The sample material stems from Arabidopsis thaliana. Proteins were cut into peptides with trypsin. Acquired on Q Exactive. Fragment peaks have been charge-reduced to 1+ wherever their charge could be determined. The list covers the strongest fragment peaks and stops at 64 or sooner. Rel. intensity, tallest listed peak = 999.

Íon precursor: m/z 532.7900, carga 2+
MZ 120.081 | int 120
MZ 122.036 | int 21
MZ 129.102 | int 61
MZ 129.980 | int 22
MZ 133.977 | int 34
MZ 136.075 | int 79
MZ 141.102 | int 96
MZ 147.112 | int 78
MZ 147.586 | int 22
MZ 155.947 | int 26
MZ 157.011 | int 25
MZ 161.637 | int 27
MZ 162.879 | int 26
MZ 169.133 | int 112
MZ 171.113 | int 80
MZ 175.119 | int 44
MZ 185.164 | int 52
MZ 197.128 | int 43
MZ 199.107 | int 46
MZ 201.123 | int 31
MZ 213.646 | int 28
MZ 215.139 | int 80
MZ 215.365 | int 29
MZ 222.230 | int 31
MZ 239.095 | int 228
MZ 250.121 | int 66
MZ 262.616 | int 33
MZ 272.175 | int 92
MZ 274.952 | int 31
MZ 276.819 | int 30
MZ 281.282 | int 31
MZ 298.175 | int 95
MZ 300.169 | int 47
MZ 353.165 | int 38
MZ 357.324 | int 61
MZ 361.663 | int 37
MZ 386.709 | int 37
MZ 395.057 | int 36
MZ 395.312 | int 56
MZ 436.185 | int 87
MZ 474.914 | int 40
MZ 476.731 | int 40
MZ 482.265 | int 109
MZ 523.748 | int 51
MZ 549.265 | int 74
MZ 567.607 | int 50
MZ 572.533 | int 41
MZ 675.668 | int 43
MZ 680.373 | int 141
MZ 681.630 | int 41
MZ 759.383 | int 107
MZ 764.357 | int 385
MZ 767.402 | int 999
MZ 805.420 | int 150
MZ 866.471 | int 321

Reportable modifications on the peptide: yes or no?
None to report.

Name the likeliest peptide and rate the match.
TPVSTSLFGR (0.99)

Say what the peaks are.
mz,ion
767.402,y7
866.471,y8
680.373,y6
120.081,immonium F
169.133,internal-PV-28
482.265,y9(2+)
298.175,b3
171.113,a2
199.107,b2
175.119,y1
197.128,internal-PV
201.123,internal-SL